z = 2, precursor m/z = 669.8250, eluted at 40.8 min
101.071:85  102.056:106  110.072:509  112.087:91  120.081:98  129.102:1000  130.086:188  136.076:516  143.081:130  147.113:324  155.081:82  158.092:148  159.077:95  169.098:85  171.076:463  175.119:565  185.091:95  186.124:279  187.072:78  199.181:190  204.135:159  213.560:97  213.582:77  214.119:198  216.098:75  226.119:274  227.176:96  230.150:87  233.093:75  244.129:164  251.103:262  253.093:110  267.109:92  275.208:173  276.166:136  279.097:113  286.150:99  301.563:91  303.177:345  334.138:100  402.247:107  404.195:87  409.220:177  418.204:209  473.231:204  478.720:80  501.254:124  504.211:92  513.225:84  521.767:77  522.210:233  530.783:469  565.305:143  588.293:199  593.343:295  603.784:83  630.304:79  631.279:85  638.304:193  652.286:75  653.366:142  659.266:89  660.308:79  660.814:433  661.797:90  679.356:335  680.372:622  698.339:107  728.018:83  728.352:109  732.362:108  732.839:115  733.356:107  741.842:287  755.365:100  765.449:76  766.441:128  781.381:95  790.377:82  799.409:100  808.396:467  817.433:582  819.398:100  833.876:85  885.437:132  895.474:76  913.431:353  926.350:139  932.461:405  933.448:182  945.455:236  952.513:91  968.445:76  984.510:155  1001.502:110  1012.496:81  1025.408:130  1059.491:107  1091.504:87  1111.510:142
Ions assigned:
y1 +R 175.119
y2 +T 276.166
y5 +GFL 593.343
y6 +S 680.372
y7 +H 817.433
y7++ 409.220
y8 +D 932.461
y9++ +K 530.783
y10++ +D 588.293
b2 +YD 279.097
y1-NH3 158.092
b4-H2O 504.211
a2 251.103
precursor-H2O++ 660.814
H immonium 110.072
R-NH3 immonium 112.087
F immonium 120.081
Y immonium 136.076
Peptide call: YDKDHSGFLTR (0.99)
Molecular formula: C59H87N17O19
Monoisotopic mass: 1337.6364 Da
Precursor mass error: -0.7 ppm
Intensity explained: 32%
Protein match: EF-hand domain-containing protein (DPMN_067769, A0A9D3YXX2)
Location: 100-110

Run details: Organism of origin: Dreissena rostriformis bugensis. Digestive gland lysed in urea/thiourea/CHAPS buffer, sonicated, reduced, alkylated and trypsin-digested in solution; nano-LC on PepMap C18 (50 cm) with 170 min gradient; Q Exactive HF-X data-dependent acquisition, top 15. Sample details: material: digestive gland. The protease here was trypsin. Acquisition instrument: Q Exactive HF-X.